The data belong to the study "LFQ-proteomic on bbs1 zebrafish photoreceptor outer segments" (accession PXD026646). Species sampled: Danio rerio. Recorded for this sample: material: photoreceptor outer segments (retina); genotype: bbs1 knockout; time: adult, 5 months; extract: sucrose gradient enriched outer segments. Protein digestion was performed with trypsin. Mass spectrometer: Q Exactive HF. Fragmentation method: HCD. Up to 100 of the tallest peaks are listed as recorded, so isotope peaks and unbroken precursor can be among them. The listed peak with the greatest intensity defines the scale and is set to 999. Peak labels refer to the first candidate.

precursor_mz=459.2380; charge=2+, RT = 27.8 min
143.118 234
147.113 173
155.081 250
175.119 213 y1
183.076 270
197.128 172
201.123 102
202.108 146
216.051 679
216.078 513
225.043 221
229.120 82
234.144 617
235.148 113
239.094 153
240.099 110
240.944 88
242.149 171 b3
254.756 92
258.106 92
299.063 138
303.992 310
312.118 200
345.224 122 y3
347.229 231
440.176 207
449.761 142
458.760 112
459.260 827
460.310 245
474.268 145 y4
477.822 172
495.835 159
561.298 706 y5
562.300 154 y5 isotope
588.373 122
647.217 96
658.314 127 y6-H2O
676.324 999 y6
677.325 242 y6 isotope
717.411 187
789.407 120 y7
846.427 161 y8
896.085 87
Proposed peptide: AGLDSEVAR [almost certain]
Elemental formula: C37H64N12O15; Theoretical neutral mass: 916.4614 Da; Mass error: +0.0 ppm; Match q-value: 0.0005; Protein: Mannose-6-phosphate isomerase (mpi, Q3ZB95); Protein positions: 21-29; Species: Danio rerio; Neutral mass: 916.461 Da